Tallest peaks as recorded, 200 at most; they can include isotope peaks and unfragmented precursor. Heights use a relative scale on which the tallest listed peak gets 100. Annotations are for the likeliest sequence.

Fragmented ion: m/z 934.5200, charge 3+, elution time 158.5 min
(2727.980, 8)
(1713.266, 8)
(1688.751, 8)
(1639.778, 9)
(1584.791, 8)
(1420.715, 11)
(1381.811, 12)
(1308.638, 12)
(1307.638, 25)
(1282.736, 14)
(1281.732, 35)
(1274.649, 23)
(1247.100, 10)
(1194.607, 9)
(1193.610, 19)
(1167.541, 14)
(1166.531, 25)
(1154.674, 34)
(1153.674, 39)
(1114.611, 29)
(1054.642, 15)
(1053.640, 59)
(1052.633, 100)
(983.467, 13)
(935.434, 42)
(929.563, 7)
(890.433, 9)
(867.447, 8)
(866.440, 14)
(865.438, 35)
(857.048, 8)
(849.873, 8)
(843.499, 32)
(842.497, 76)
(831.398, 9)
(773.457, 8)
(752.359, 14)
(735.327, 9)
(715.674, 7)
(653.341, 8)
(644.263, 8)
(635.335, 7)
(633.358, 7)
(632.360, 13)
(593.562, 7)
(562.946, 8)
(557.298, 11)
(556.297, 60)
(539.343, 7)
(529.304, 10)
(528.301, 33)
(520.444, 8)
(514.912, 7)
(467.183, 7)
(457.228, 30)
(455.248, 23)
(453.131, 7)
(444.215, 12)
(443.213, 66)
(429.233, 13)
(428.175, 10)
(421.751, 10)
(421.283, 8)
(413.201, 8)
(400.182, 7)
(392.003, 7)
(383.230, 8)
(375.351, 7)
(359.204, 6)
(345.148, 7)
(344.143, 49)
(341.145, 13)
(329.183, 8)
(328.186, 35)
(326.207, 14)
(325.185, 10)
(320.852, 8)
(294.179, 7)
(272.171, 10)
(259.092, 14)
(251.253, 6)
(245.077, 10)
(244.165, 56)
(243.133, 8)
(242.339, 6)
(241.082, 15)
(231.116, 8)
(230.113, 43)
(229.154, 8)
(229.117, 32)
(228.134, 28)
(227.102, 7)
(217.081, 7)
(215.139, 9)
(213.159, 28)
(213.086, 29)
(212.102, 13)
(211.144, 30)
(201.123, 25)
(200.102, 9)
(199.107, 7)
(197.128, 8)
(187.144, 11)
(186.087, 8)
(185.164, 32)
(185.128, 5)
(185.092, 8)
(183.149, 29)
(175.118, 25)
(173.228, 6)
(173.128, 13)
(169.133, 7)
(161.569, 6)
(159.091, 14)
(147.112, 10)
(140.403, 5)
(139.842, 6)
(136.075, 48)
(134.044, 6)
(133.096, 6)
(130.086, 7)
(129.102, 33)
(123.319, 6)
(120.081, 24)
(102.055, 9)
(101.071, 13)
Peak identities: 101.07 -> Q immonium, 102.06 -> E immonium, 129.10 -> y1-H2O, 130.09 -> y1-NH3, 147.11 -> y1, 185.16 -> a2, 213.16 -> b2, 244.17 -> y2, 325.19 -> internal-PIN, 326.21 -> y3-NH3, 328.19 -> b3, 329.18 -> internal-VQT, 341.15 -> internal-PEN, 344.14 -> internal-LDD, 345.15 -> internal-LDD isotope, 421.75 -> y8^2, 428.18 -> internal-PENS, 443.21 -> b4, 444.22 -> b4 isotope, 457.23 -> internal-LDDL, 528.30 -> a5, 529.30 -> a5 isotope, 556.30 -> b5, 557.30 -> b5 isotope, 632.36 -> y6, 633.36 -> y6 isotope, 635.34 -> b6-H2O, 842.50 -> y8, 843.50 -> y8 isotope, 983.47 -> b9, 1052.63 -> y10, 1053.64 -> y10 isotope, 1054.64 -> y10 2nd isotope, 1114.61 -> y21-NH3^2, 1153.67 -> y11, 1154.67 -> y11 isotope, 1193.61 -> b11, 1194.61 -> b11 isotope, 1281.73 -> y12, 1282.74 -> y12 isotope, 1307.64 -> b12, 1308.64 -> b12 isotope
First choice: VLDDLPENSPINIVQTPIPITTSVPK with an M+1 precursor
Match probability: 90%
Mods: none
Calculated mass: 2799.5270 Da
Backbone bonds with an ion: 14 of 25
From protein: Selenocysteine insertion sequence-binding protein 2-like (SECISBP2L, Q93073)
Position in protein: 417-442
Protein's organism: Homo sapiens

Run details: organism=Homo sapiens. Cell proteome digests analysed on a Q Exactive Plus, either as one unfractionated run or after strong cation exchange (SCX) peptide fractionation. Protease: trypsin. MS2 fragmentation method: HCD.